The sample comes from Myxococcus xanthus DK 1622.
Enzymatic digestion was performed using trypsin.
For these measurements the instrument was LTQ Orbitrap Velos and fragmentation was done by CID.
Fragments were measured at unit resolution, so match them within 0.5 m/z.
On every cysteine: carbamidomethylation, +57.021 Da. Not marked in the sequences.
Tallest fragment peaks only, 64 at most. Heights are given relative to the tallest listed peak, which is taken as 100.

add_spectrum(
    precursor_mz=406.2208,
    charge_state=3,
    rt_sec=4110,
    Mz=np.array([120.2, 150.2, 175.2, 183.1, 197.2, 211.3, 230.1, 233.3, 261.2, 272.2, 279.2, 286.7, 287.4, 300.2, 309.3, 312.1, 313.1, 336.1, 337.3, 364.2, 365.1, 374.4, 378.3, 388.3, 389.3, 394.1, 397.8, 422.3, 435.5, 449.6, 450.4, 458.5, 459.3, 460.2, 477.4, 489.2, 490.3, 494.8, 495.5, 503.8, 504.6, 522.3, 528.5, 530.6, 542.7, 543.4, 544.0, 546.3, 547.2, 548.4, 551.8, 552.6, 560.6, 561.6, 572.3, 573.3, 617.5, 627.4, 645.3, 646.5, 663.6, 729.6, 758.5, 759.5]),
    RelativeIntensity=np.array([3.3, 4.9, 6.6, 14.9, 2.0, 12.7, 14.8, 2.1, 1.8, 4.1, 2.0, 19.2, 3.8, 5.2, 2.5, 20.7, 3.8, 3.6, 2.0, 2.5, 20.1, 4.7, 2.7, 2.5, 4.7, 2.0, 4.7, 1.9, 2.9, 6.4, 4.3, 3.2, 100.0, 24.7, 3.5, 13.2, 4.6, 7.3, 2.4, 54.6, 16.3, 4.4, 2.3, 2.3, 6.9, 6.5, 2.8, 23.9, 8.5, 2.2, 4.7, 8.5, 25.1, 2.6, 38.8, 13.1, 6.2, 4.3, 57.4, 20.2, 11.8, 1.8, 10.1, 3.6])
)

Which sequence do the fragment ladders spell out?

Precursor m/z 406.2208 at 3+ works out to 1215.641 Da neutral mass.

For the y series, read from the C-terminus and start from water plus a proton (19.018):
y1 175.2: +156.2 = R
y2 312.1: +136.9 = H
y3 459.3: +147.2 = F
y4 572.3: +113.0 = L/I
What remains between the final y ion and the whole peptide (MH+)? 644.3 = an unassigned stretch

From a start of one proton (1.007), the b ions read from the N-terminal end:
b2 211.3: +210.3 = possibly L/I + P
b4 489.2: +277.9 = possibly D + Y, or F + M, or M + M(+15.99)
b5 546.3: +57.1 = G
b6 645.3: +99.0 = V
b7 758.5: +113.2 = L/I
From the end of the b ladder to the whole peptide (MH+, less water): 440.1 = an unassigned stretch

Partial sequence: [210.3 Da][277.9 Da]GVLFHR. I and L are not distinguished.

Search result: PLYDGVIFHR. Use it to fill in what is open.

PL accounts for the 210.3 gap (calc. 210.137).
YD accounts for the 277.9 gap (calc. 278.090).
The peptide's calculated mass is 1215.640 Da.

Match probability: 0.99
Ion assignments: 120.2 -> imm F | 175.2 -> y1+ | 183.1 -> a2+ | 211.3 -> b2+ | 230.1 -> y3++ | 286.7 -> y4++ | 312.1 -> y2+ | 365.1 -> y6++ | 459.3 -> y3+ | 460.2 -> y3+ M+1 | 489.2 -> b4+ | 490.3 -> b4+ M+1 | 503.8 -> y8++ | 546.3 -> b5+ | 547.2 -> b5+ M+1 | 560.6 -> y9++ | 572.3 -> y4+ | 573.3 -> y4+ M+1 | 645.3 -> b6+ | 646.5 -> b6+ M+1 | 758.5 -> b7+ | 759.5 -> b7+ M+1